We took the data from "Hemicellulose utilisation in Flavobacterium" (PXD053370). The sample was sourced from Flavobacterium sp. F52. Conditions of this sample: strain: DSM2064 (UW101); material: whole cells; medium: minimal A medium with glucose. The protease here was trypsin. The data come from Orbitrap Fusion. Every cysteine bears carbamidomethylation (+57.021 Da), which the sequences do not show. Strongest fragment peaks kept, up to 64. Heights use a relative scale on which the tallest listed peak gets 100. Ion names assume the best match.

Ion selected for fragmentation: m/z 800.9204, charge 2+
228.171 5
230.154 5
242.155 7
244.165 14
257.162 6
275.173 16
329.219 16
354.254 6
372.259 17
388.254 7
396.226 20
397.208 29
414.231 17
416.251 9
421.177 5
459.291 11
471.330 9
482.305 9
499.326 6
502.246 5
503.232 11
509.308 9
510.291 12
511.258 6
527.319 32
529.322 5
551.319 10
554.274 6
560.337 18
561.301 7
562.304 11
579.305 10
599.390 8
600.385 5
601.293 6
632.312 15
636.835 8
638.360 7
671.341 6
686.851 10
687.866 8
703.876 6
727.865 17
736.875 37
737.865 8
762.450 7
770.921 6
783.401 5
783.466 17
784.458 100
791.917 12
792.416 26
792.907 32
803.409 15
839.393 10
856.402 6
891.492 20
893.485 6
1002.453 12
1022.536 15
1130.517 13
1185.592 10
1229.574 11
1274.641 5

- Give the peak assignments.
  244.17 [y2]; 372.26 [y3]; 471.33 [y4]; 599.39 [y5]; 762.45 [y6]; 891.49 [y7]; 1022.54 [y8]; 1185.59 [y9]; 736.88 [y12++]; 230.15 [b2]; 329.22 [b3]; 416.25 [b4]; 579.31 [b5]; 839.39 [b7]; 1002.45 [b8]; 1130.52 [b9]; 1229.57 [b10]; 727.87 [b12++]; 561.30 [b5-H2O]; 388.25 [a4]; 551.32 [a5]; 791.92 [prec-H2O++]; 792.42 [prec-NH3++]

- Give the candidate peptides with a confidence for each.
  * KTVSYMEYQVKPK - 0.99